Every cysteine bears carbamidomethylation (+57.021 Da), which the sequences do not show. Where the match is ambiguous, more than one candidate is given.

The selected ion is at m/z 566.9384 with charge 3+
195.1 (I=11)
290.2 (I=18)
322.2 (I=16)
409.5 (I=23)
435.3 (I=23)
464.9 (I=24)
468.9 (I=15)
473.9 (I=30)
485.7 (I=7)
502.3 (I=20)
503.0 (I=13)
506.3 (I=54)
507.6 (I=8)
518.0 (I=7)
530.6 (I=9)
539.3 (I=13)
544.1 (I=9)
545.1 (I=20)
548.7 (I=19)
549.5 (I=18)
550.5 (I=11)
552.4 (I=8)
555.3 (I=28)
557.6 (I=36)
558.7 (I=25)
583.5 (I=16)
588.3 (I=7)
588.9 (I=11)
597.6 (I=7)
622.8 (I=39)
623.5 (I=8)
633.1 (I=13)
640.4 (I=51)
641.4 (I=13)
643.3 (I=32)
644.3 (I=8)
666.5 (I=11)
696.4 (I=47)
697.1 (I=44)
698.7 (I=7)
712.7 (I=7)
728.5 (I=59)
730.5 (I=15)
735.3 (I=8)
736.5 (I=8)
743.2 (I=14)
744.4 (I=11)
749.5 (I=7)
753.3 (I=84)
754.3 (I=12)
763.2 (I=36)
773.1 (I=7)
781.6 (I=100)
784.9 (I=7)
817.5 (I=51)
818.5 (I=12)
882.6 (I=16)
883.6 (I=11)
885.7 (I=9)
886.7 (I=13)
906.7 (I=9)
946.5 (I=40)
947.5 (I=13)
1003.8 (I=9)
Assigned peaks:
ion	m/z
b2	195.1
b3-18	290.2
y5(2+)	322.2
y7(2+)	409.5
y3	435.3
y8-18(2+) or y13(3+)	464.9
y8(2+)	473.9
y4	506.3
y9(2+)	530.6
b6	583.5
b12(2+)	597.6
y12(2+)	622.8
b13(2+)	633.1
b7	640.4
b7 isotope	641.4
y5	643.3
y5 isotope	644.3
y13(2+)	696.4
b14(2+)	698.7
y6	730.5
y14(2+)	753.3
b15(2+)	763.2
y15(2+)	781.6
y7	817.5
y7 isotope	818.5
b9	882.6
b9 isotope	883.6
y8	946.5
y8 isotope	947.5
Match: HGLFGAGIESSHAMER [firm]
Molecular formula: C72H111N23O23S | Theoretical neutral mass: 1697.7944 Da | Intensity explained: 61% | Bonds covered: 14 of 15 | Protein: Uncharacterized protein (NWMN_1278, A0A0H3K8J2) | Protein's organism: Staphylococcus aureus | Order not fixed by the main ion series: G5-A6

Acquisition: Sample origin: Staphylococcus aureus subsp. aureus str. Newman. The digesting enzyme was trypsin. Ion dissociation was performed by CID. MS2 resolution: low (0.5 m/z tolerance).